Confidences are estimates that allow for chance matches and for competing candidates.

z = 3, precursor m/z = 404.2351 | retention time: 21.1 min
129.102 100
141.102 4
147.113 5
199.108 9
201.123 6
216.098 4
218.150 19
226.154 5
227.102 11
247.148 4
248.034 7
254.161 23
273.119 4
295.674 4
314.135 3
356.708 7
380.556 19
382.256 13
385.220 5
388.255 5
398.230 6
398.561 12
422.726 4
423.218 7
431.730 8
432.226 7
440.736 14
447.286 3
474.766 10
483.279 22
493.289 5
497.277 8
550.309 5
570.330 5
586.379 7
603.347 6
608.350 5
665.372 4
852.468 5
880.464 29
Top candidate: RPKPESQGIKA
Probability: 0.99
Formula: C52H91N17O16
Theoretical neutral mass: 1209.6830 Da
Intensity explained: 41%
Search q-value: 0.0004
From protein: Zinc finger protein 281 (ZNF281, Q9Y2X9)
Residues: 223-233
Neutral mass: 1209.683 Da
Interpreted peaks:
129.102 100 ?
141.102 4 ?
147.113 5 ?
199.108 9 ?
201.123 6 y2-NH3
216.098 4 ?
218.150 19 y2
226.154 5 ?
227.102 11 ?
247.148 4 ?
248.034 7 ?
254.161 23 b2
273.119 4 internal SQG
295.674 4 b5-H2O^2
314.135 3 internal PES
356.708 7 ?
380.556 19 ?
382.256 13 b3
385.220 5 ?
388.255 5 y4
398.230 6 precursor-H2O^3
398.561 12 precursor-NH3^3
422.726 4 ?
423.218 7 ?
431.730 8 b8-H2O^2
432.226 7 b8-NH3^2
440.736 14 b8^2
447.286 3 ?
474.766 10 ?
483.279 22 ?
493.289 5 ?
497.277 8 b9^2
550.309 5 ?
570.330 5 ?
586.379 7 ?
603.347 6 y6
608.350 5 b5
665.372 4 ?
852.468 5 a8
880.464 29 b8

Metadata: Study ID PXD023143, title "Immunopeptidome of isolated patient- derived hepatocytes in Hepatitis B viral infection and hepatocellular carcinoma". Organism(s): Homo sapiens. The sample: extract: HLA-I bound peptides (immunoprecipitation). Enzyme field: none; sample not digested. Instrument = Orbitrap Fusion Lumos; fragmentation = HCD.